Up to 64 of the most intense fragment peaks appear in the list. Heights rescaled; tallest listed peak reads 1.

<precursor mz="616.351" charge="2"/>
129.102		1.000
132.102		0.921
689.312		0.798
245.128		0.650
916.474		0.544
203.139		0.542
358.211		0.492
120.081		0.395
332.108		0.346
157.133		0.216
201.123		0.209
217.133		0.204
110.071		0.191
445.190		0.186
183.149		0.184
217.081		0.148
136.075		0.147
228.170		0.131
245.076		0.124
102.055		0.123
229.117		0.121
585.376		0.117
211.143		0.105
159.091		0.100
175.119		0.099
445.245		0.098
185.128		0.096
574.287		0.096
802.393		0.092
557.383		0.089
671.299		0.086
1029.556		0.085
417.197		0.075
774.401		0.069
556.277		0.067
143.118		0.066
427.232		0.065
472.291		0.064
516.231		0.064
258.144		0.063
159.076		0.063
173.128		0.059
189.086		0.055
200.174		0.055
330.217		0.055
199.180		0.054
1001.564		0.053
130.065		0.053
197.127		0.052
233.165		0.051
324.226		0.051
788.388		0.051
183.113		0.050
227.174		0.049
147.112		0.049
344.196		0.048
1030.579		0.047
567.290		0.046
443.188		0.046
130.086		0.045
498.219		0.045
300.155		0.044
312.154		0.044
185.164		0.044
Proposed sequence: KVPFISEDIAL
Certainty: confident
Alternatives: none
Elemental formula: C58H94N12O17
Matched intensity: 52%
Bonds covered: 6 of 10
Taxon: Arabidopsis thaliana
Precursor neutral mass: 1230.687 Da
Peptide ends: one end was not made by the enzyme
Peaks accounted for: 102.055 -> Imm-E, 120.081 -> Imm-F, 132.102 -> y1+, 185.128 -> y2-H2O+, 200.174 -> a2+, 203.139 -> y2+, 211.143 -> b2-NH3+, 228.170 -> b2+, 300.155 -> DIA internal, 332.108 -> SED internal, 344.196 -> VPF internal, 358.211 -> PFI internal, 445.190 -> ISED internal, 445.245 -> PFIS internal, 472.291 -> b4+, 557.383 -> a5+, 574.287 -> PFISE internal, 585.376 -> b5+, 689.312 -> PFISED internal, 916.474 -> b8+, 1001.564 -> a9+, 1029.556 -> b9+

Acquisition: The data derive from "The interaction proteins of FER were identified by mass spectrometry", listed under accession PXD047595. Organism(s): Arabidopsis thaliana. Sample conditions: genotype: FER-GFP transgenic; treatment: FER-GFP pull-down. Peptides were produced with trypsin as the protease. Instrument = Q Exactive Plus; fragmentation = HCD.